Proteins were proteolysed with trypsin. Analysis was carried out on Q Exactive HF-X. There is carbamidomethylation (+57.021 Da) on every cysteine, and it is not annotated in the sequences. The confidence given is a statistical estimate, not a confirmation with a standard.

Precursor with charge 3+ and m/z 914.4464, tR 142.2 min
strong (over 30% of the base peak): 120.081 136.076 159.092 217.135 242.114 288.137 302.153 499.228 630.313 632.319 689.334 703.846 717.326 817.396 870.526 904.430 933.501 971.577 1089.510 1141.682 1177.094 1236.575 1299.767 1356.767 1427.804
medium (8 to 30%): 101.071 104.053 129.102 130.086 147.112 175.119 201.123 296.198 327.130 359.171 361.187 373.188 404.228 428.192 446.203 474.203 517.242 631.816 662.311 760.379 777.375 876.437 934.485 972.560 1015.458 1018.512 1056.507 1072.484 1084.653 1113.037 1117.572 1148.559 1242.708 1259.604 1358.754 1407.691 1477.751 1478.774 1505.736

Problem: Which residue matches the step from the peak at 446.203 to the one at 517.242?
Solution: Subtraction gives 71.039, which matches the residue mass of alanine (A) (71.037).

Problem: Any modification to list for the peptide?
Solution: No, none.

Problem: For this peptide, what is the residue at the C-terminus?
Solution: The residue is lysine (K).

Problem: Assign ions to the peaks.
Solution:
ion	m/z
immonium F	120.081
y8	817.396
y9	904.430
y12	1236.575
y11	1089.510
y6	689.334
b9	933.501
b3	242.114
b13²⁺	703.846
b7	630.313
b6-H2O	499.228
y5	632.319
y22²⁺	1177.094
immonium W	159.092
b5-H2O	428.192
b14	1505.736
y1	147.112
int. PFGA	373.188
y1-H2O	129.102
int. NFV	361.187
y7	760.379
y19²⁺	1056.507
y10-NH3	1015.458
y20²⁺	1113.037
b12	1259.604
immonium Q	101.071
y2-NH3	201.123
y21²⁺	1148.559
y11-NH3	1072.484
y3	404.228
a14	1477.751
b6	517.242
b5	446.203
int. PDN	327.130
y1-NH3	130.086
int. GPFG	359.171

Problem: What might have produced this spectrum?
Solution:
* SGPFGALFRPDNFVFGQSGAGNNWAK | very high